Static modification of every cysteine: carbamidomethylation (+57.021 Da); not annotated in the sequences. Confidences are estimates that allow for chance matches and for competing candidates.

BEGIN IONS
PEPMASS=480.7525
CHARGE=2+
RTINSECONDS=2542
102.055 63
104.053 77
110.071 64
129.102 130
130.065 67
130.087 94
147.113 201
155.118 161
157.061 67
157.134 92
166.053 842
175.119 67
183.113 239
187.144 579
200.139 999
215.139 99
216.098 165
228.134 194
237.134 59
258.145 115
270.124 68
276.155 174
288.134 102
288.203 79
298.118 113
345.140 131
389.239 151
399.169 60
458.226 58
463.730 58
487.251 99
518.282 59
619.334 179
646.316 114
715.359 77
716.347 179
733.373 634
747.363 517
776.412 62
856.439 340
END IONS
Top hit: NLNTEIEK, 99%
Precursor mass error: -2.0 ppm
Matched intensity: 47%
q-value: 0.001
Precursor neutral mass: 959.490 Da
Order taken from the database: N1-L2
Peak identities:
y1+	147.113
y2+	276.155
y3+	389.239
y4+	518.282
y5+	619.334
y6+	733.373
b2+	228.134
y1-H2O+	129.102
y1-NH3+	130.087
y2-H2O+	258.145
y6-H2O+	715.359
y6-NH3+	716.347
a2+	200.139
int. NT	216.098
int. NTE	345.140
int. LNTE	458.226
E immonium	102.055

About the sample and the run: Cleavage enzyme: trypsin. Fragmented by HCD.